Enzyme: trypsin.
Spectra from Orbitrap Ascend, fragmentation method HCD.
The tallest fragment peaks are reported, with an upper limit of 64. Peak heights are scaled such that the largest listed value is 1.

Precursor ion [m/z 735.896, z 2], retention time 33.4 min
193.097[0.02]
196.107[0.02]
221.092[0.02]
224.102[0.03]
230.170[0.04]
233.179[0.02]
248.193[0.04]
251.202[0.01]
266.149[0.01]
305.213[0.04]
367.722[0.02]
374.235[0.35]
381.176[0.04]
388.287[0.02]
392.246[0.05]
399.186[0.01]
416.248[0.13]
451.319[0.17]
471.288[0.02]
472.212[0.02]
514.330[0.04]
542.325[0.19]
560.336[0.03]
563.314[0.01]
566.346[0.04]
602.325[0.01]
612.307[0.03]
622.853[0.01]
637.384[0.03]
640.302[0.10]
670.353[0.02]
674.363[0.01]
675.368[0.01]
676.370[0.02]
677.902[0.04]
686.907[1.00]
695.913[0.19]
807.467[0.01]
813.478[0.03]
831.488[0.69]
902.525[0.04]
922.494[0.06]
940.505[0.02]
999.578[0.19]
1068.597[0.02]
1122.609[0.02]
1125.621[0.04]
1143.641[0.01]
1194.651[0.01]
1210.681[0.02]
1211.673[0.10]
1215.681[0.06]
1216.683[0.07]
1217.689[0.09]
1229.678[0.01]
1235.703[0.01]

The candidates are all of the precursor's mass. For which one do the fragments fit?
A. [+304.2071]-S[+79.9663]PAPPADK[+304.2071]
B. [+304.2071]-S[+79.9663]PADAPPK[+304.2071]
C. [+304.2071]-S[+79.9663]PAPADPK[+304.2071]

A = [+304.2071]-S[+79.9663]PAPPADK[+304.2071]. b and y ions matched to peaks: 10 for A, 7 for B and 8 for C.

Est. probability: 99%
Identified fragments: precursor-H3PO4++ at 686.907, y5+ at 831.488, b3-H3PO4+ at 542.325, y7+ at 999.578, y1+ at 451.319, y5++ at 416.248, b3+ at 640.302, b7-H3PO4+ at 922.494, cleaved tag at 305.213, y6+ at 902.525, y2+ at 566.346, int PPAD at 381.176, a3+ at 612.307, y5-H2O+ at 813.478, y3+ at 637.384, b1+ at 472.212, b2-H3PO4+ at 471.288, y4++ at 367.722, int PAP at 266.149, b6-H3PO4+ at 807.467